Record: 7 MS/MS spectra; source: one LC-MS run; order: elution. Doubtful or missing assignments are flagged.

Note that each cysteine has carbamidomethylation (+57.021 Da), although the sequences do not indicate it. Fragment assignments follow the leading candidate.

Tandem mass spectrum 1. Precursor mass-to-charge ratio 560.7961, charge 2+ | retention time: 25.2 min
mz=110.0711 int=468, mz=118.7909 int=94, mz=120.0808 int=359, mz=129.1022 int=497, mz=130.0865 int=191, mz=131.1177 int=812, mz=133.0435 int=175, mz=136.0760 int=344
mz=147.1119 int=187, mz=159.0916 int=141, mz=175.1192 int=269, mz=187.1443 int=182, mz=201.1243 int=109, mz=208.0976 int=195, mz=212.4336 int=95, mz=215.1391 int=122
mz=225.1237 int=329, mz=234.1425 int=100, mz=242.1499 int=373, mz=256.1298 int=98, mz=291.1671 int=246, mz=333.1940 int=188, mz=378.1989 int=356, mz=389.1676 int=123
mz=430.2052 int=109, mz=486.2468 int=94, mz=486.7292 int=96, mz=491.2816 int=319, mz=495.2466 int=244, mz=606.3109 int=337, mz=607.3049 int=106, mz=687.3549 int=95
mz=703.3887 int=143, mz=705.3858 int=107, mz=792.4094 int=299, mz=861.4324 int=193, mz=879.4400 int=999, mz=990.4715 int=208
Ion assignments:
147.1119: y(1)+
234.1425: y(2)+
291.1671: y(3)+
378.1989: y(4)+
491.2816: y(5)+
606.3109: y(6)+
705.3858: y(7)+
792.4094: y(8)+
879.4400: y(9)+
242.1499: b(2)+
129.1022: y(1)-H2O+
130.0865: y(1)-NH3+
861.4324: y(9)-H2O+
990.4715: y(10)-NH3+
495.2466: y(10)-H2O++
225.1237: b(2)-NH3+
201.1243: LS internal
389.1676: SSVD internal
Ranked matches:
1. LQSSVDLSGSK (almost certain)
Measured neutral mass: 1119.578 Da

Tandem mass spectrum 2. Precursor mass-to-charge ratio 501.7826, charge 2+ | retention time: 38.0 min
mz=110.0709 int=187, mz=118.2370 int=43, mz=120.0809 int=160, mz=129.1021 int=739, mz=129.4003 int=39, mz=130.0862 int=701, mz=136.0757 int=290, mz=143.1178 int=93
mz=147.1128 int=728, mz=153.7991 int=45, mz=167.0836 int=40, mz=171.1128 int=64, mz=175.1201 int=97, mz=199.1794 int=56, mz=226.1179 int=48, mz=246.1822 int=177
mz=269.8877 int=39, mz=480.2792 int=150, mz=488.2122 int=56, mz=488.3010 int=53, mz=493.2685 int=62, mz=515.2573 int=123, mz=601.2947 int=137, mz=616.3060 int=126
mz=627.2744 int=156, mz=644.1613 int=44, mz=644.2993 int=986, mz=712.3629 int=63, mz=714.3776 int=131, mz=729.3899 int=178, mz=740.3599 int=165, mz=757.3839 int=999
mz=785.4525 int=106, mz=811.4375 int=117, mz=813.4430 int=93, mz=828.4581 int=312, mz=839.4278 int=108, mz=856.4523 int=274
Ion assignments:
147.1128: y(1)+
246.1822: y(2)+
515.2573: b(4)+
644.2993: b(5)+
757.3839: b(6)+
856.4523: b(7)+
130.0862: y(1)-NH3+
828.4581: y(7)-H2O+
226.1179: b(2)-H2O+
627.2744: b(5)-NH3+
740.3599: b(6)-NH3+
839.4278: b(7)-NH3+
129.1021: a(1)+
616.3060: a(5)+
729.3899: a(6)+
493.2685: prec-NH3++
488.2122: SRDE internal
Ranked matches:
1. [Carbamyl]-LSRDELVK (highly likely)
Measured neutral mass: 1001.551 Da

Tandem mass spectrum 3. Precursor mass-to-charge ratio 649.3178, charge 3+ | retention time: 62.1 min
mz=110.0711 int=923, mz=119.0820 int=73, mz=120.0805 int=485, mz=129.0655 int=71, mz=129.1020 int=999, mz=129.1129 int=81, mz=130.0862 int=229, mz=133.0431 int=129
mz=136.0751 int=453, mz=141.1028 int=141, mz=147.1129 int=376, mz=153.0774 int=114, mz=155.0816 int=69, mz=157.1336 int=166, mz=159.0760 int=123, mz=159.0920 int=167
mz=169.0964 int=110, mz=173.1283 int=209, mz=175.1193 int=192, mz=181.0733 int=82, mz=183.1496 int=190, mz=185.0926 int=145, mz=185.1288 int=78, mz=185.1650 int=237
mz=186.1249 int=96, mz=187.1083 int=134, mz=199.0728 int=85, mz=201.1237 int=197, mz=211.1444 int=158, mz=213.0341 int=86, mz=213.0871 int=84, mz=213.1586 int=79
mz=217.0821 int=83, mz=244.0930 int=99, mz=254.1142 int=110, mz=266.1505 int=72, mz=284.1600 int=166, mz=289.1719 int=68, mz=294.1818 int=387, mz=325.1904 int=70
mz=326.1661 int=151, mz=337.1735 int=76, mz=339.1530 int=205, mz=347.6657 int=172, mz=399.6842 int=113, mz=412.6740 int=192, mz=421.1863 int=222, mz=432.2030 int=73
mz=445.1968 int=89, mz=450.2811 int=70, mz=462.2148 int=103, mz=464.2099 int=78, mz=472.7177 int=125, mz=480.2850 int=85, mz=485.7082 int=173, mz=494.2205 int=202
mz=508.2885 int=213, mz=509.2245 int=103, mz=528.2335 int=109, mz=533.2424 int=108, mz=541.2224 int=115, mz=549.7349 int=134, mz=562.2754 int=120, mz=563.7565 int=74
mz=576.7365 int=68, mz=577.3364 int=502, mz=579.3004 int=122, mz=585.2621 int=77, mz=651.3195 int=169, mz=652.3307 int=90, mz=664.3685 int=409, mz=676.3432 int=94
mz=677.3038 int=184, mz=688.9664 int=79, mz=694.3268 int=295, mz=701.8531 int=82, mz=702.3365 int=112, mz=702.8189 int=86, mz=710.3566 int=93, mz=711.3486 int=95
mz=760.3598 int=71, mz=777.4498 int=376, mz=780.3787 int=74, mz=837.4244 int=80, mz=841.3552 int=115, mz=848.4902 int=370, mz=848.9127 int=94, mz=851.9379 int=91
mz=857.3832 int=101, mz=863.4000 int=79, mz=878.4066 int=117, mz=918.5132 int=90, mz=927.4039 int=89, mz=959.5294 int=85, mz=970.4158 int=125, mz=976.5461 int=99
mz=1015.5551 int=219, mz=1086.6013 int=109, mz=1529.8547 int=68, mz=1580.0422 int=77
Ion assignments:
147.1129: y(1)+
294.1818: y(2)+
480.2850: y(4)+
577.3364: y(5)+
289.1719: y(5)++
664.3685: y(6)+
777.4498: y(7)+
848.4902: y(8)+
976.5461: y(9)+
181.0733: b(1)+
337.1735: b(2)+
579.3004: b(4)+
694.3268: b(5)+
347.6657: b(5)++
841.3552: b(6)+
421.1863: b(6)++
970.4158: b(7)+
485.7082: b(7)++
549.7349: b(8)++
585.2621: b(9)++
129.1020: y(1)-H2O+
130.0862: y(1)-NH3+
959.5294: y(9)-NH3+
562.2754: b(4)-NH3+
677.3038: b(5)-NH3+
339.1530: b(5)-NH3++
412.6740: b(6)-NH3++
541.2224: b(8)-NH3++
576.7365: b(9)-NH3++
153.0774: a(1)+
157.1336: AL-CO internal
169.0964: SV-H2O internal
173.1283: LS-CO internal
185.0926: SP internal
185.1288: AL internal
187.1083: SV internal
201.1237: LS internal
266.1505: PSV-H2O internal
284.1600: PSV internal
110.0711: H immonium
120.0805: F immonium
129.1129: R immonium
Ranked matches:
1. [Carbamyl]-HRLEDM[Oxidation]EQALSPSVFK (more likely than not)
Measured neutral mass: 1944.932 Da

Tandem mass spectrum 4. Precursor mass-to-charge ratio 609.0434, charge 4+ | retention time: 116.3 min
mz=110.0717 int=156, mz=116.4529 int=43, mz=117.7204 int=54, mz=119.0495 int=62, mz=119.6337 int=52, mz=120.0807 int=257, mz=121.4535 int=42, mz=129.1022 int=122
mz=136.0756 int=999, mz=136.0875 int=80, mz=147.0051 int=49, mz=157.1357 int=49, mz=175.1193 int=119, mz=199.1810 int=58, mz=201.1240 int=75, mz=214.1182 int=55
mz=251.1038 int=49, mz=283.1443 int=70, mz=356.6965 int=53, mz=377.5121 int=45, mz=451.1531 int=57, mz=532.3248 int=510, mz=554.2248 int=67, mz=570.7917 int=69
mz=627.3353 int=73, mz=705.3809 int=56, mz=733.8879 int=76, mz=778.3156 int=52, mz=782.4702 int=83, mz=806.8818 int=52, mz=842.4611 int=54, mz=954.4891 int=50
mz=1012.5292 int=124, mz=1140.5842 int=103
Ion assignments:
175.1193: y(1)+
532.3248: y(4)+
782.4702: y(6)+
1012.5292: y(8)+
1140.5842: y(9)+
570.7917: y(9)++
627.3353: y(10)++
705.3809: y(12)++
733.8879: y(13)++
554.2248: b(4)+
283.1443: a(2)+
214.1182: GGV internal
251.1038: YS internal
110.0717: H immonium
120.0807: F immonium
136.0756: Y immonium
Ranked matches:
1. YFQN[Deamidated]YSYGGVIQDDHIPFLR (more likely than not)
2. YFQ[Deamidated]NYSYGGVIQDDHIPFLR (less likely)
Measured neutral mass: 2432.144 Da

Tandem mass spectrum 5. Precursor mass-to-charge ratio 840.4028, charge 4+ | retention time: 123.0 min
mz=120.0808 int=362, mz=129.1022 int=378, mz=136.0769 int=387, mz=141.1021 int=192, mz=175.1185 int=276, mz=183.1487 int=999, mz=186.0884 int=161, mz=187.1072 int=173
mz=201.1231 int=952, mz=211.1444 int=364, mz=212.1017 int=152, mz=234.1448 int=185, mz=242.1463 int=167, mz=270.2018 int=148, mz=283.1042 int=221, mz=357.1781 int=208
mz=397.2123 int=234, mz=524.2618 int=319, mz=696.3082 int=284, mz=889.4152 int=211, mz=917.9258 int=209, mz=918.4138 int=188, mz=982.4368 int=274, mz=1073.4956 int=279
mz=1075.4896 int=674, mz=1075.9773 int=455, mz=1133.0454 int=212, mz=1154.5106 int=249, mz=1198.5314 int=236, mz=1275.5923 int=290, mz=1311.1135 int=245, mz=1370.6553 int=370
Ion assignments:
175.1185: y(1)+
524.2618: y(3)+
696.3082: y(5)+
1198.5314: y(10)+
889.4152: y(15)++
917.9258: y(16)++
982.4368: y(17)++
1075.4896: y(19)++
1275.5923: y(23)++
1311.1135: y(24)++
357.1781: b(3)+
201.1231: a(2)+
183.1487: PI-CO internal
186.0884: QG internal
187.1072: SV internal
211.1444: PI internal
212.1017: NP internal
136.0769: Y immonium
Ranked matches:
1. DLQGNPIAN[Deamidated]ATISVEGIDHDVTSAKDGDYWR (more likely than not)
2. DLQGN[Deamidated]PIANATISVEGIDHDVTSAKDGDYWR (less likely)
3. DLQGNPIANATISVEGIDHDVTSAKDGDYWR picked at isotope +1 (less likely)
The 1 Da shift has two readings: isotope or deamidation.
Measured neutral mass: 3357.582 Da

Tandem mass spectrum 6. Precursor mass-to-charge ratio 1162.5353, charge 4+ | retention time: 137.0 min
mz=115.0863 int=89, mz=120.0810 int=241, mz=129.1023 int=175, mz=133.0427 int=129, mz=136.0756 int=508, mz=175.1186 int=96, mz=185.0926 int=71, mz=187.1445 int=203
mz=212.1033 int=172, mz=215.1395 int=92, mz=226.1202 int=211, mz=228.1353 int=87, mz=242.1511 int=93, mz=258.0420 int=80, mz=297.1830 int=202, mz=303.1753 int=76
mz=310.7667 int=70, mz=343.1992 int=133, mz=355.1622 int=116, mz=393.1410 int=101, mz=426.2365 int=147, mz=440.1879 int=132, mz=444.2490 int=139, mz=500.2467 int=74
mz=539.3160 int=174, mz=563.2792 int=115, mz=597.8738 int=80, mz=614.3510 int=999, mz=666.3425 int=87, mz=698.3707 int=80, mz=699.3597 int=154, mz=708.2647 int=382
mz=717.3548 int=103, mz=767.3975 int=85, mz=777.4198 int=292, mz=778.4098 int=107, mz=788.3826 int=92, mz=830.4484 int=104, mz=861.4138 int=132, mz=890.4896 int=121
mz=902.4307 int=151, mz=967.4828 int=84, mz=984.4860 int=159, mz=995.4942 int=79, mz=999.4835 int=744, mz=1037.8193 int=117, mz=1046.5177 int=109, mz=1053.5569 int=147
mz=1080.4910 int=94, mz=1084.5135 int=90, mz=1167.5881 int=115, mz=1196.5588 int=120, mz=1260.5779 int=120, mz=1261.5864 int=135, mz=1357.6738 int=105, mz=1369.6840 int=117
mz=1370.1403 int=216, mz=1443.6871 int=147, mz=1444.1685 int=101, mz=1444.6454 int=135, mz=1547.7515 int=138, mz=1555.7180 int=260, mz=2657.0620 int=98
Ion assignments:
614.3510: y(5)+
777.4198: y(6)+
890.4896: y(7)+
1053.5569: y(8)+
995.4942: y(17)++
1555.7180: y(27)++
215.1395: b(2)+
343.1992: b(3)+
444.2490: b(4)+
717.3548: b(6)+
830.4484: b(7)+
129.1023: y(1)-H2O+
426.2365: b(4)-H2O+
539.3160: b(5)-H2O+
699.3597: b(6)-H2O+
187.1445: a(2)+
355.1622: PEQ internal
393.1410: YND internal
708.2647: PSMYND internal
120.0810: F immonium
133.0427: C(cam) immonium
136.0756: Y immonium
Ranked matches:
1. TIQTICLPSMYNDPQFGTSCEITGFGKEN[Deamidated]STDYLYPEQLK (more likely than not)
2. TIQTICLPSMYNDPQ[Deamidated]FGTSCEITGFGKENSTDYLYPEQLK (less likely)
Measured neutral mass: 4646.112 Da

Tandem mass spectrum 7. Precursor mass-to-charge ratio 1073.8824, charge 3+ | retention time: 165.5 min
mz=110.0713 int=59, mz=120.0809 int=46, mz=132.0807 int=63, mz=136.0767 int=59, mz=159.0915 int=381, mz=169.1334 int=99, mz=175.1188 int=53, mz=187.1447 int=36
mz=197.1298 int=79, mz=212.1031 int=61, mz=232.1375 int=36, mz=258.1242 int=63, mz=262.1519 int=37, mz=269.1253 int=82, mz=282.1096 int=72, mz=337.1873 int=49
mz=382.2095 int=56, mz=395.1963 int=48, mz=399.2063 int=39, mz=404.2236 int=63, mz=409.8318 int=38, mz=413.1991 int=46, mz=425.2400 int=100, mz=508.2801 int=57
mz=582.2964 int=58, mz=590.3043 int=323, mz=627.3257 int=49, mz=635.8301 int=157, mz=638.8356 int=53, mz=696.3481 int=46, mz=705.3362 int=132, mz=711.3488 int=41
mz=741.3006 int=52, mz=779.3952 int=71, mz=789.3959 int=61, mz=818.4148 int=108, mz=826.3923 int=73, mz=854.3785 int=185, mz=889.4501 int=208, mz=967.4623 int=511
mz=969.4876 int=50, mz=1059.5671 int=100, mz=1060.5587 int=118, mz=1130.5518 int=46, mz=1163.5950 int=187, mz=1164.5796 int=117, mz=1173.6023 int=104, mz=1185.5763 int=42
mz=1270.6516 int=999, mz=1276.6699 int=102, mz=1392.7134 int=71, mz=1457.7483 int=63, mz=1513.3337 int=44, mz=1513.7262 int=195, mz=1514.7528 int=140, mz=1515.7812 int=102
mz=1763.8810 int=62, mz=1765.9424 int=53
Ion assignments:
175.1188: y(1)+
262.1519: y(2)+
404.2236: y(4)+
590.3043: y(5)+
705.3362: y(6)+
818.4148: y(7)+
889.4501: y(8)+
1059.5671: y(10)+
1173.6023: y(11)+
1270.6516: y(12)+
635.8301: y(12)++
258.1242: b(2)+
741.3006: b(7)+
854.3785: b(8)+
967.4623: b(9)+
1163.5950: b(11)+
582.2964: b(11)++
1276.6699: b(12)+
638.8356: b(12)++
696.3481: b(13)++
1763.8810: b(17)+
627.3257: y(12)-NH3++
1514.7528: b(29)-NH3++
169.1334: PV-CO internal
197.1298: PV internal
212.1031: PN internal
269.1253: PNG internal
382.2095: PNGL internal
425.2400: PVIN[Deamidated] internal
110.0713: H immonium
159.0915: W immonium
Ranked matches:
1. AWSDGSHLLPVIN[Deamidated]TTLGWPNGLAIDWAASR (more likely than not)
2. AWSDGSHLLPVINTTLGWPNGLAIDWAASR picked at isotope +1 (less likely)
The 1 Da shift has two readings: isotope or deamidation.
Measured neutral mass: 3218.625 Da

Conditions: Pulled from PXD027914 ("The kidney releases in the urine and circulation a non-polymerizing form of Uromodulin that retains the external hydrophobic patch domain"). The sample comes from Homo sapiens. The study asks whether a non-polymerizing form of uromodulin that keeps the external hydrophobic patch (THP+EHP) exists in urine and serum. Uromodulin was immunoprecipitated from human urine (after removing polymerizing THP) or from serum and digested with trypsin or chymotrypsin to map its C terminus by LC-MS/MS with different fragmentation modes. Sample details: material: urine; method: Orbitrap Exploris 480, FAIMS 3 compensation voltages, 180 min gradient. Protease used: trypsin. For these spectra the fragmentation method was HCD.